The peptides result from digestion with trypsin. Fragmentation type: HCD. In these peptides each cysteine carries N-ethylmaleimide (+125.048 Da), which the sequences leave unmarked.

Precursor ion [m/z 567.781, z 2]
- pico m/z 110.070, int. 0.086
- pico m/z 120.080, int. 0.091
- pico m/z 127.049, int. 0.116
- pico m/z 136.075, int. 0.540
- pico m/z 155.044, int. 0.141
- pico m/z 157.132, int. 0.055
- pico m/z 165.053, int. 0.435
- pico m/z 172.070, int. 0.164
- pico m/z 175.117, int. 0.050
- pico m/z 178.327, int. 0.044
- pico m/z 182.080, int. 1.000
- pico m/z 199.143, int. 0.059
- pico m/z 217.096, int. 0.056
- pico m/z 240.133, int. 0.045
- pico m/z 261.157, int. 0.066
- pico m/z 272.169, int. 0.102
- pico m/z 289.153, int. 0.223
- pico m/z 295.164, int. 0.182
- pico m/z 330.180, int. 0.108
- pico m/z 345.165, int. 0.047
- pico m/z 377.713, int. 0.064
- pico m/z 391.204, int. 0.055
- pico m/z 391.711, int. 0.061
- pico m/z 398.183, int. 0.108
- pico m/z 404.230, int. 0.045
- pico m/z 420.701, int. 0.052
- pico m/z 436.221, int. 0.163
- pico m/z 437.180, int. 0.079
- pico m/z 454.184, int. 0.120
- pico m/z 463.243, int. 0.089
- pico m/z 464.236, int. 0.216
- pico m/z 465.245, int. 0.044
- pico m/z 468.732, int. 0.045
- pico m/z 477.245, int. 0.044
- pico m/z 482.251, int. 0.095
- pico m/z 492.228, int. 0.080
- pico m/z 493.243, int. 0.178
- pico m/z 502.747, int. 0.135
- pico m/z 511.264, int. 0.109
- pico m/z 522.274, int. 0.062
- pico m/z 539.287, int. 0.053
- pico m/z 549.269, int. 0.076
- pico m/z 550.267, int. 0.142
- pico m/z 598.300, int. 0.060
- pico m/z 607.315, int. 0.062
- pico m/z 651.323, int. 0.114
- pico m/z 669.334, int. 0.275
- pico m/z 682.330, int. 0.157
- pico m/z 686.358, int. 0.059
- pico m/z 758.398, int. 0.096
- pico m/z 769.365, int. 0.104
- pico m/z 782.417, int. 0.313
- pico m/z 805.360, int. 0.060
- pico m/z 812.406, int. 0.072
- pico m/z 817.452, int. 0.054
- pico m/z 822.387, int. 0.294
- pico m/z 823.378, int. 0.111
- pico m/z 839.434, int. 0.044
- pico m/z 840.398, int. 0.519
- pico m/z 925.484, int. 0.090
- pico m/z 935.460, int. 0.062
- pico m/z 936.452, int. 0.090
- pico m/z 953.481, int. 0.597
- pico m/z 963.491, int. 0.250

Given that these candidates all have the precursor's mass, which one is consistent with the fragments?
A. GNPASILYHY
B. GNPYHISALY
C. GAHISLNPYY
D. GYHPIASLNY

B fits best.

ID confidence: 98%
Peak assignments:
  110.070 imm(H)
  136.075 imm(Y)
  155.044 b(2)-NH3
  172.070 b(2)
  182.080 y(1)
  295.164 y(2)
  398.183 internal PYH
  420.701 b(8)++
  468.732 b(9)-NH3++
  477.245 b(9)++
  482.251 y(8)++
  511.264 internal PYHI
  598.300 internal PYHIS
  669.334 internal PYHISA
  682.330 b(6)
  769.365 b(7)
  812.406 a(8)
  822.387 b(8)-H2O
  823.378 b(8)-NH3
  840.398 b(8)
  925.484 a(9)
  935.460 b(9)-H2O
  936.452 b(9)-NH3
  953.481 b(9)
  963.491 y(8)